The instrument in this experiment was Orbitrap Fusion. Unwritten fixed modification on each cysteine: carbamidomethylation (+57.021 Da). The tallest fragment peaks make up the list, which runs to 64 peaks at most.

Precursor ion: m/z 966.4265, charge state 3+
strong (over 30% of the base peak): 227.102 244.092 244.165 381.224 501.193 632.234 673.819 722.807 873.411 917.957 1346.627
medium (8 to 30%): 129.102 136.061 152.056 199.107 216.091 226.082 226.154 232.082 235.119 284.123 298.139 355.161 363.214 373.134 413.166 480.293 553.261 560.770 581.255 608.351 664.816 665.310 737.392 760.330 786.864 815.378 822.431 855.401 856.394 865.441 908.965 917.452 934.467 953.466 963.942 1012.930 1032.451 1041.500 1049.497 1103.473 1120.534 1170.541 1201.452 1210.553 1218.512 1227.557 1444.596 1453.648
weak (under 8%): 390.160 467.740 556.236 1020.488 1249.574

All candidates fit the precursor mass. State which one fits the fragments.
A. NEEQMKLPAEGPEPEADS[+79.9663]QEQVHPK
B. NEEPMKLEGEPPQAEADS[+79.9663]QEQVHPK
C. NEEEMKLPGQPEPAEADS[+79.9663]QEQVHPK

The answer is A. Count the b and y ions that match: 20 for A, 11 for B and 11 for C.

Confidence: 0.99
Fragment assignments: y2 = 244.17; y3 = 381.22; y4 = 480.29; y5 = 608.35; y6 = 737.39; y8 = 1032.45; y10 = 1218.51; y12 = 1444.60; y12 2+ = 722.81; y18 2+ = 1012.93; b2 = 244.09; b3 = 373.13; b4 = 501.19; b5 = 632.23; b6 = 760.33; b7 = 873.41; b9 = 1041.50; b10 = 1170.54; b11 = 1227.56; b13 = 1453.65; y1-H2O = 129.10; y2-H2O = 226.15; y3-H2O = 363.21; y8-H3PO4 = 934.47; y8-H3PO4 2+ = 467.74; y9-H3PO4 = 1049.50; y10-H3PO4 = 1120.53; y10-H3PO4 2+ = 560.77; y11-H3PO4 = 1249.57; y12-H3PO4 = 1346.63; y12-H3PO4 2+ = 673.82; y14-H3PO4 2+ = 786.86; y15-H3PO4 2+ = 815.38; y18-H3PO4 2+ = 963.94; y19-H3PO4 2+ = 1020.49; b2-H2O = 226.08; b7-H2O = 855.40; int PE-CO = 199.11; int PE = 227.10; int HP = 235.12; int EGP = 284.12; int PAE = 298.14; int PAEG = 355.16; int EGPE = 413.17; int PAEGPE = 581.26; b7-H2O isotope = 856.39